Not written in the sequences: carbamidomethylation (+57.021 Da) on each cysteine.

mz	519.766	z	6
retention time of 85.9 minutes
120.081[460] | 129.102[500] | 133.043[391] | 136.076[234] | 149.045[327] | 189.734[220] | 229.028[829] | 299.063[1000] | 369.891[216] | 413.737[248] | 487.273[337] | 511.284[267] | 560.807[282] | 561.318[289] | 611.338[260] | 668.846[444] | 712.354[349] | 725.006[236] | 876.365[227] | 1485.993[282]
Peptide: KYRAAHVFFTDSCPDALFNELVKSRAA
Confidence in the match: tentative
Precursor neutral mass: 3112.552 Da
Fragment ions:
immonium F	120.081
immonium C(cam)	133.043
immonium Y	136.076
b7^2	413.737
b8^2	487.273
b9^2	560.807
b10^2	611.338
b11^2	668.846
b12^2	712.354

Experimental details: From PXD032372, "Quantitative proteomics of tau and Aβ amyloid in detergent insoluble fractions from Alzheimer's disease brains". The sample derives from Homo sapiens. Experimental condition: material: frontal cortex; clinical group: Alzheimer's disease. The proteins underwent Lys-N digestion. Note that the data were acquired on Orbitrap Eclipse with HCD fragmentation.